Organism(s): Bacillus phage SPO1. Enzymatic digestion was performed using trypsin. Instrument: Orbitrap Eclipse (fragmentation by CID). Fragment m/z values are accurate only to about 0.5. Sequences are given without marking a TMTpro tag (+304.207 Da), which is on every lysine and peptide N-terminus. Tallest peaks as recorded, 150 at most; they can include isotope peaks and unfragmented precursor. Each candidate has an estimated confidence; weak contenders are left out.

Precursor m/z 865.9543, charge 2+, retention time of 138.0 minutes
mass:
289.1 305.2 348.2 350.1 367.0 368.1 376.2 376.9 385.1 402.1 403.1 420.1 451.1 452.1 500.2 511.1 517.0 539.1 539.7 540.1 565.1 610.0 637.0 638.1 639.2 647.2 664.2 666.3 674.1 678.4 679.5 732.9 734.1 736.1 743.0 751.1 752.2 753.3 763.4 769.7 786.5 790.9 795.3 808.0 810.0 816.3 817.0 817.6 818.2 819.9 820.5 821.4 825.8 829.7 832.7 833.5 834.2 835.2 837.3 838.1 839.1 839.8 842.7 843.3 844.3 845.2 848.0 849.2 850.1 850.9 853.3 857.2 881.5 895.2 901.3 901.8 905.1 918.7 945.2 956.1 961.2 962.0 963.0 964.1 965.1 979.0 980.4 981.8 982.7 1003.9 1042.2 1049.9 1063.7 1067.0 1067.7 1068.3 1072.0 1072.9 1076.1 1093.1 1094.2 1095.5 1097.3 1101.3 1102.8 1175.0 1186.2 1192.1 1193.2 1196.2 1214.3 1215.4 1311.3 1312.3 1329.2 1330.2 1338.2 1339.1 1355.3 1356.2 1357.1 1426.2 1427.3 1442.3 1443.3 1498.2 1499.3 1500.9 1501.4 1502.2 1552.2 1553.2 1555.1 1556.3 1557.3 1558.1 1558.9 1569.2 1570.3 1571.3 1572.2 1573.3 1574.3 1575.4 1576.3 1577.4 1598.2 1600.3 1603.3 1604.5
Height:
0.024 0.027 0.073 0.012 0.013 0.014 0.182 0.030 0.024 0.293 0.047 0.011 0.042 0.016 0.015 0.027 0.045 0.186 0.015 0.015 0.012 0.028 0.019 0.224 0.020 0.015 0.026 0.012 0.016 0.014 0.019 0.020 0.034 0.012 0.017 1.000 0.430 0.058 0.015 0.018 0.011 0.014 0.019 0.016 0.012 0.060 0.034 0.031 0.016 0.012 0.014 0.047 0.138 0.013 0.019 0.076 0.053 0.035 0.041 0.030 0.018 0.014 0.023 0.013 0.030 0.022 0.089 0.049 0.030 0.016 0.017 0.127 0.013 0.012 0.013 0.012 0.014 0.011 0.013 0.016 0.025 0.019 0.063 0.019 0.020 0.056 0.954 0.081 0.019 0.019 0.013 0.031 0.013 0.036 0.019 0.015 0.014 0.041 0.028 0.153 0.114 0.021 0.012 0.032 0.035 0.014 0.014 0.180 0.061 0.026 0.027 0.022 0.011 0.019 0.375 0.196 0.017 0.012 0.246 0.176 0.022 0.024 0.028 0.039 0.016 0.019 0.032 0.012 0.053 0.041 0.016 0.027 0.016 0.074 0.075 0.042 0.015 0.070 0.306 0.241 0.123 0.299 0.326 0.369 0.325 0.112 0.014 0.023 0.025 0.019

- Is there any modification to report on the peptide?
  No, there is none to report.

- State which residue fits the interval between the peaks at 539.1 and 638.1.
  Between the peaks lies a gap of 99.0, matching valine (V), for which the residue mass is 99.1.

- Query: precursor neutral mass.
  The expression (m/z − 1.00728) × 2 evaluates to 1729.894 Da.

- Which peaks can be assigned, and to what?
  y2 289.1
b1 or y6 2+ 376.2
y3-NH3 385.1
y3 402.1
y3 isotope 403.1
a2 511.1
y4 517.0
b2 539.1
a3 610.0
b3 638.1
b3 isotope 639.2
y5 664.2
y6 751.1
a5 837.3
y7-H2O or b5-NH3 848.0
y8-H2O 961.2
y8-H2O isotope 962.0
b6 980.4
y9 1093.1
y9 isotope 1094.2
y10 1192.1
y10 isotope 1193.2
b8 1214.3
b8 isotope 1215.4
b9 1329.2
b9 isotope 1330.2
y11 1355.3
y11 isotope 1356.2

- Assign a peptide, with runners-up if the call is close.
  AYVNIDSFDINR
Est. probability: 99%